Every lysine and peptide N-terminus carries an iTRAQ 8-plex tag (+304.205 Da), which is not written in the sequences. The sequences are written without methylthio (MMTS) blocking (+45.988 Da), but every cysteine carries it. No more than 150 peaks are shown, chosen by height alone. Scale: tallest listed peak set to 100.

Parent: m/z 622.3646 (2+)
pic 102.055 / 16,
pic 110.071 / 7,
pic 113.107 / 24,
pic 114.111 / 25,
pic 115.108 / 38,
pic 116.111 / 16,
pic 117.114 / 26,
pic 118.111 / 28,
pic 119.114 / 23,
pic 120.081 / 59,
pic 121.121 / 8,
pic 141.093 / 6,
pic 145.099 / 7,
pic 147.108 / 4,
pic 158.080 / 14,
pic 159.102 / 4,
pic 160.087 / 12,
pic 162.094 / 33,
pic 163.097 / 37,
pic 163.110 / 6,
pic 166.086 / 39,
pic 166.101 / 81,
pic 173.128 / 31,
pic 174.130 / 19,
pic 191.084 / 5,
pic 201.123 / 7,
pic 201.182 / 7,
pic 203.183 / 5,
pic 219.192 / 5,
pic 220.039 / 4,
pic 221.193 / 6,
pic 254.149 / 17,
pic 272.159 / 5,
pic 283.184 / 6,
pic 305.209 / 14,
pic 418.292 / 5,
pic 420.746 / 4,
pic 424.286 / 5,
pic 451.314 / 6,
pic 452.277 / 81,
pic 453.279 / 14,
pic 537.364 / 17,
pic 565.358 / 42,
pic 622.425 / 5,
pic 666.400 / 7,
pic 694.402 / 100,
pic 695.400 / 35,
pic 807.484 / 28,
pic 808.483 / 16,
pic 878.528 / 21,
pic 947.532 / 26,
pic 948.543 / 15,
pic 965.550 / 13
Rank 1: FIELASLF
Reliability: confident
PTMs: only the fixed ones
Precursor error: -1.6 ppm
Backbone bonds with an ion: 7 of 7
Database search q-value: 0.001
From protein: Myoglobin (GLBB, A0A0V1HP80)
Order taken from the database: none
Assigned peaks: immonium E 102.06, tag reporter 113.11, tag reporter 114.11, tag reporter 115.11, tag reporter 116.11, tag reporter 117.11, tag reporter 118.11, tag reporter 119.11, tag reporter 121.12, y1 166.09, SL-CO internal 173.13, SL internal 201.12, LAS-H2O internal 254.15, LAS internal 272.16, whole tag 305.21, a1 424.29, b1 452.28, b1 13C 453.28, a2 537.36, b2 565.36, a3 666.40, b3 694.40, b3 13C 695.40, b4 807.48, b4 13C 808.48, b5 878.53, b6-H2O 947.53, b6-H2O 13C 948.54, b6 965.55

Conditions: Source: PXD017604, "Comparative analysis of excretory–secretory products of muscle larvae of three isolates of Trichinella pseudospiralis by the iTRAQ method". The sample was sourced from Trichinella pseudospiralis. Experimental condition: material: excretory-secretory products of muscle larvae; time: muscle larva stage; isolates mixed: USA, Australia, Russia (2 channels each). Digestion was done with trypsin. The measurements were made on Q Exactive.